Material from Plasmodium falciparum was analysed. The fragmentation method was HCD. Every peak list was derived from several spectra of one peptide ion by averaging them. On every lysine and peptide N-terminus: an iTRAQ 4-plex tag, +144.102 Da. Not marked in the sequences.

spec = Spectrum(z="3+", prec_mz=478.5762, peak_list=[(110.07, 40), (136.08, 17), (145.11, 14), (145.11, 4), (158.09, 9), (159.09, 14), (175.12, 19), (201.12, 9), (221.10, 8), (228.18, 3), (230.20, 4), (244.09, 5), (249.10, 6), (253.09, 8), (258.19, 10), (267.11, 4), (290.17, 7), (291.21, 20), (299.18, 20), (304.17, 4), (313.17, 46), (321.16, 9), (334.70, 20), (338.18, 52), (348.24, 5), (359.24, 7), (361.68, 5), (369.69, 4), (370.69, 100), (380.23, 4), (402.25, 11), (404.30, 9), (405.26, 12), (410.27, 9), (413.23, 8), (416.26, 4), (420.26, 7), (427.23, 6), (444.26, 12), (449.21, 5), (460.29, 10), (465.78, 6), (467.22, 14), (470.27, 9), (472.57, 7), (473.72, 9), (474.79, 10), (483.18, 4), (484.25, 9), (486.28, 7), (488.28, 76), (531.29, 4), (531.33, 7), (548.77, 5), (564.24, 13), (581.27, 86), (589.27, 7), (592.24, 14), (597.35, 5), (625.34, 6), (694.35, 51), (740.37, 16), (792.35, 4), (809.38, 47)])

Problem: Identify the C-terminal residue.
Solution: R = arginine.

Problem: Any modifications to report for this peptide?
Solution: No, none.

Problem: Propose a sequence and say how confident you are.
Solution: ITEHDINEYR
Confidence in the match: confident, 99%

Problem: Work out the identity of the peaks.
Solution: 110.07 [immonium H]; 136.08 [immonium Y]; 145.11 [intact tag]; 158.09 [y(1)-NH3]; 175.12 [y(1)]; 230.20 [a(1)]; 244.09 [internal NE]; 249.10 [internal EH-H2O]; 253.09 [internal HD]; 258.19 [b(1)]; 267.11 [internal EH]; 304.17 [b(4)-H2O 2+]; 313.17 [b(4) 2+]; 321.16 [y(2)-NH3]; 338.18 [y(2)]; 359.24 [b(2)]; 361.68 [b(5)-H2O 2+]; 370.69 [b(5) 2+]; 427.23 [b(6) 2+]; 449.21 [y(3)-H2O]; 460.29 [a(3)]; 467.22 [y(3)]; 470.27 [b(3)-H2O]; 472.57 [precursor-H2O 3+]; 473.72 [y(7) 2+]; 483.18 [internal TEHD]; 484.25 [b(7) 2+]; 488.28 [b(3)]; 548.77 [b(8) 2+]; 564.24 [y(4)-NH3]; 581.27 [y(4)]; 597.35 [a(4)]; 625.34 [b(4)]; 694.35 [y(5)]; 740.37 [b(5)]; 792.35 [y(6)-NH3]; 809.38 [y(6)]

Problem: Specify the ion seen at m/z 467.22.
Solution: m/z: 467.22 | Ion: y(3) | Description: the last 3 residues (EYR), charge 1+

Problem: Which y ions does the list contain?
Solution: y1, y2, y3, y4, y5, y6 and y7.

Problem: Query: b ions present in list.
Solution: b1, b2, b3, b4, b5, b6, b7 and b8.